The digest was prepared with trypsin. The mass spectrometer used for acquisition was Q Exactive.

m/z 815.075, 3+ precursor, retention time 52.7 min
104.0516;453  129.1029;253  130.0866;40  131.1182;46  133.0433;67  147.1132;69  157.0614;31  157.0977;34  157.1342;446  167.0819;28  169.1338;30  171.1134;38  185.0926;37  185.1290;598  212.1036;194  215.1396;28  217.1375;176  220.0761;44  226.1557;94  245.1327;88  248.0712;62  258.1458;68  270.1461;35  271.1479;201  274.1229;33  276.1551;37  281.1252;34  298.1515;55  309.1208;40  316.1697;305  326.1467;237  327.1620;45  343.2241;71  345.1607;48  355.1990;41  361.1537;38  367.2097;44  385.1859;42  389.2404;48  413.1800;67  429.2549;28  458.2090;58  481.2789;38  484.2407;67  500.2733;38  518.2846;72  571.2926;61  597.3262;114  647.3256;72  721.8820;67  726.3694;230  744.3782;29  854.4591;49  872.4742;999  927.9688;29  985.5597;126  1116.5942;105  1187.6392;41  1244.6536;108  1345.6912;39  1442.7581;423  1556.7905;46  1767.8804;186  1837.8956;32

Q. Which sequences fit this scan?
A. ALMLC[Carbamidomethyl]SPNNPTGAMIPKEELEK
Confidence: very strong

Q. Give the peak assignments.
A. Imm-M at 104.0516; y1-18 at 129.1029; y1-17 at 130.0866; Imm-C(cam) at 133.0433; y1 at 147.1132; int. SP-28 at 157.0977; a2 at 157.1342; int. SP-18 at 167.0819; int. SP at 185.0926; b2 at 185.1290; int. PN at 212.1036; int. LM-28 at 217.1375; int. C[Carbamidomethyl]S-28 at 220.0761; int. PK at 226.1557; int. LM at 245.1327; int. C[Carbamidomethyl]S at 248.0712; y2-18 at 258.1458; int. LC[Carbamidomethyl] at 274.1229; y2 at 276.1551; b3 at 316.1697; int. PNN at 326.1467; int. PKE at 355.1990; int. LC[Carbamidomethyl]S at 361.1537; y3 at 389.2404; int. SPNN at 413.1800; b4 at 429.2549; int. LC[Carbamidomethyl]SP at 458.2090; int. PKEE at 484.2407; y4-18 at 500.2733; y4 at 518.2846; int. PTGAMI at 571.2926; int. PKEEL at 597.3262; y5 at 647.3256; y13^2 at 721.8820; int. PKEELE at 726.3694; y7-18 at 854.4591; y7 at 872.4742; y17^2 at 927.9688; y8 at 985.5597; y9 at 1116.5942; y10 at 1187.6392; y11 at 1244.6536; y13 at 1442.7581; y14 at 1556.7905; y17-17 at 1837.8956

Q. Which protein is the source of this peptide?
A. Aminotransferase (FUT82_14700, A0AAE6IXA7, Treponema phagedenis), residues 166 to 187; number of other genes with the same peptide: 1.

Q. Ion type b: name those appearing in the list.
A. b2, b3 and b4.

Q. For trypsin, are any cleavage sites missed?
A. 1, on the C-terminal side of K17.

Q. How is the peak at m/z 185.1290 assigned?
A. m/z 185.1290 represents b2, namely the first 2 residues (AL), charge 1+.